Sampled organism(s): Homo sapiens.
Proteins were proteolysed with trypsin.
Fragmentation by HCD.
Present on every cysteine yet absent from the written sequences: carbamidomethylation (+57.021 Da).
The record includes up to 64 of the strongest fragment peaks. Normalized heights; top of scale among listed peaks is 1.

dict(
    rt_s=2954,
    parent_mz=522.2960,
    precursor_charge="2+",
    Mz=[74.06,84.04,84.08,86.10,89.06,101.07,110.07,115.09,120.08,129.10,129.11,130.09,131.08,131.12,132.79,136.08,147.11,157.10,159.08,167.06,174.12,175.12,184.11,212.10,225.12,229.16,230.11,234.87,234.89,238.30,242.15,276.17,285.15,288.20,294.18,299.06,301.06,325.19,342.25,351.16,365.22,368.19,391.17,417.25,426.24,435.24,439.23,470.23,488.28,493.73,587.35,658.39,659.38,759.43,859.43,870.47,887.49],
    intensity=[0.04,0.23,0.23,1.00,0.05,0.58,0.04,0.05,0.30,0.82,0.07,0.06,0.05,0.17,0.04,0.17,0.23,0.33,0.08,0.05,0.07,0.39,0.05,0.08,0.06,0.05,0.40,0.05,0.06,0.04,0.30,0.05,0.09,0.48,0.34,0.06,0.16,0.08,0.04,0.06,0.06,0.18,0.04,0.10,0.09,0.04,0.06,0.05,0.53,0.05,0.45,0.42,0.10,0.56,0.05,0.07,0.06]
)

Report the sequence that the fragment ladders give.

The precursor ion at m/z 522.2960 carries charge 2+, so its neutral mass is 1042.577 Da.

From the C-terminus, the y series, with water plus one proton (19.018) as its origin:
y1 175.12: +156.10 = R
y2 288.20: +113.08 = L/I
y3 417.25: +129.05 = E
y4 488.28: +71.03 = A
y5 587.35: +99.07 = V
y6 658.39: +71.04 = A
y7 759.43: +101.04 = T
y8 887.49: +128.06 = Q
From the final y ion to the whole peptide (MH+): 156.09 = maybe R, or G + V; order not shown

b ions, from the N-terminus, starting at a proton (1.007):
b(n) 157.10: +156.09 = maybe R, or G + V; order not shown
b(n) 285.15: +128.05 = Q

That gives (156.09 Da)QTAVAELR; these steps do not settle the rest. I and L are not distinguished.

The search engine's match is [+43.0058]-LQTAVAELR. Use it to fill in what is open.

156.09: [+43.0058]-L, 156.090 by calculation
Its calculated mass is 1042.577 Da, and the precursor gives 1042.577.

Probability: 99%
Ions assigned: 175.12 (y1 +R), 288.20 (y2 +L), 417.25 (y3 +E), 488.28 (y4 +A), 587.35 (y5 +V), 294.18 (y5(2+)), 658.39 (y6 +A), 759.43 (y7 +T), 887.49 (y8 +Q), 157.10 (b1 +[+43.0058]-L), 285.15 (b2 +Q), 870.47 (y8-NH3), 435.24 (y8-H2O(2+)), 368.19 (b3-H2O), 439.23 (b4-H2O), 129.10 (a1), 212.10 (int(QT-H2O)), 230.11 (int(QT)), 242.15 (int(AVA)), 74.06 (immonium T), 84.04 (immonium E-H2O), 86.10 (immonium L/I), 101.07 (immonium Q)